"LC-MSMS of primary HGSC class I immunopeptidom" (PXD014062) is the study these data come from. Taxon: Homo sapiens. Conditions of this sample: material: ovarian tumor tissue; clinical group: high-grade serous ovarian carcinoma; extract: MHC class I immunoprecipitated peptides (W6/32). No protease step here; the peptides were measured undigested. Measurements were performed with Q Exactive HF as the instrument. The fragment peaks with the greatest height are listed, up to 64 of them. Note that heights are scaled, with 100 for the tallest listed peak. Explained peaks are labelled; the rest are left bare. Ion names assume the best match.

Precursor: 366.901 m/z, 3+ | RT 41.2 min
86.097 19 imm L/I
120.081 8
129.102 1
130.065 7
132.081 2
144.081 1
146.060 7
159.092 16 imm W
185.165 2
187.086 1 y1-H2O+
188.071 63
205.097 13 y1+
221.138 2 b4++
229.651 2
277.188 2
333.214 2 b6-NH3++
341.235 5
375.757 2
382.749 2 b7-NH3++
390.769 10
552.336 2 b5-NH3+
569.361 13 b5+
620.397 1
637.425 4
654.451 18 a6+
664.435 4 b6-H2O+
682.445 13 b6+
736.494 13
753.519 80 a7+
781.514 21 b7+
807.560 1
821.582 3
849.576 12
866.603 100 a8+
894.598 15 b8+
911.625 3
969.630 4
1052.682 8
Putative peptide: RGARKIVLW
Assignment confidence: near certain, 99%
Modified residues: none
Formula: C51H87N17O10
Calculated monoisotopic mass: 1097.6822 Da
Intensity explained: 67%
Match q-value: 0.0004
Protein match: Short-chain dehydrogenase/reductase 3 (DHRS3, O75911)
Organism: Homo sapiens
Stretches of unproven order: R1-R4